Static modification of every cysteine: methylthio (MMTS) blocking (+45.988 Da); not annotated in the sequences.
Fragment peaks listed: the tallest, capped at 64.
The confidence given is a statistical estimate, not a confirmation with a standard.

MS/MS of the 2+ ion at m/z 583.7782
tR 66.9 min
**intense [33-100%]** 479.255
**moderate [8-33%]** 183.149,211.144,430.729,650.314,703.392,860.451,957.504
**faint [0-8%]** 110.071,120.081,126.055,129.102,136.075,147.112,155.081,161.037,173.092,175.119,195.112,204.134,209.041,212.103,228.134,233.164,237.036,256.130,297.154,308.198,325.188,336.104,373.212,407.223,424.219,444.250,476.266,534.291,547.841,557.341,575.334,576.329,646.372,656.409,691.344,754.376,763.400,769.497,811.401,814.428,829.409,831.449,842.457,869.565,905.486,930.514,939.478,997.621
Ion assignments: 703.392 = y7, 831.449 = y8, 237.036 = b2, 476.266 = y4, 575.334 = y5, 209.041 = a2, 175.119 = y1, 646.372 = y6, 814.428 = y8-17, 930.514 = y9, 336.104 = b3
ID: SCVQGAVGMLR (strong, 90%)
Mods: only the fixed ones
Calculated monoisotopic mass: 1165.5406 Da
Matched intensity: 14%
Backbone bonds with an ion: 7 of 10
Observed mass: 1165.542 Da
Probably mixed in: APQVLVLAPTR (2+), giving 297.154 = b3, 557.341 = y5, 656.409 = y6, 769.497 = y7

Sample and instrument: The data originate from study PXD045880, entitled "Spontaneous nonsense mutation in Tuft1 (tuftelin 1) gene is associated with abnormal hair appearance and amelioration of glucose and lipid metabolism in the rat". The sample under study is from Rattus norvegicus. The sample: strain: BXH6 recombinant inbred; material: liver; genotype: Tuft1 nonsense mutant. The peptides come from proteins digested with trypsin. Tandem mass spectra were obtained on Orbitrap Exploris 480 by means of HCD fragmentation.